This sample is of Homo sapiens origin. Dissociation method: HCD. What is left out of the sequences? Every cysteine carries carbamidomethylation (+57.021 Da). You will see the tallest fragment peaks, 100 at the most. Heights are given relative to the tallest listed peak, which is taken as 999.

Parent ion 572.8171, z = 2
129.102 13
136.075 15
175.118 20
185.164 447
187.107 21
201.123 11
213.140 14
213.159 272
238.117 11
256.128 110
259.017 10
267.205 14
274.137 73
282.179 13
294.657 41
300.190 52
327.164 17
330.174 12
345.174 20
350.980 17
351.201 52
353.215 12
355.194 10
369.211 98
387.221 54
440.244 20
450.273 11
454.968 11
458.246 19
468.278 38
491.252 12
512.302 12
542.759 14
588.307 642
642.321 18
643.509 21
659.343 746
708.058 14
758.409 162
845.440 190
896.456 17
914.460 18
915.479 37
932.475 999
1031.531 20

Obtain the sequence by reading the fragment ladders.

Given a precursor m/z of 572.8171 and a charge of 2+, the neutral mass equals 1143.620 Da.

The y series goes from the C-terminus, and its starting value is water plus a proton (19.018):
y1 175.118: +156.100 = R
y? 491.252: +316.134 = maybe C(+57.02) + R; order not shown
y? 588.307: +97.055 = P
y? 659.343: +71.036 = A
y? 758.409: +99.066 = V
y? 845.440: +87.031 = S
y? 932.475: +87.035 = S
y? 1031.531: +99.056 = V
Step from the final y ion to the whole peptide (MH+): 113.10 = L/I

The b ladder begins at 1.007 (a proton) and is read from the N-terminus:
b2 213.159: +212.152 = maybe L/I + V; order not shown
b3 300.190: +87.031 = S
b4 387.221: +87.031 = S

From these steps alone: LVSSVAP<gap 316.134>R. I and L are not distinguished.

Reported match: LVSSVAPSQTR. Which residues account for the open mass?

Gap 316.134 -> SQT (316.138)
Total: 1143.625 Da calculated, 1143.620 Da from the precursor.

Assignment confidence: 99%
Labelled peaks: y(1) 175.118, a(2) 185.164, internal-VS 187.107, b(2) 213.159, internal-APS-H2O 238.117, internal-APS 256.128, internal-VSS 274.137, b(3)-H2O 282.179, y(5)^2+ 294.657, b(3) 300.190, y(6)^2+ 330.174, internal-SSVA 345.174, internal-SVAP 355.194, b(4)-H2O 369.211, b(4) 387.221, b(5)-H2O 468.278, y(4) 491.252, y(5) 588.307, y(6)-NH3 642.321, y(6) 659.343, y(7) 758.409, y(8) 845.440, y(9)-H2O 914.460, y(9) 932.475, y(10) 1031.531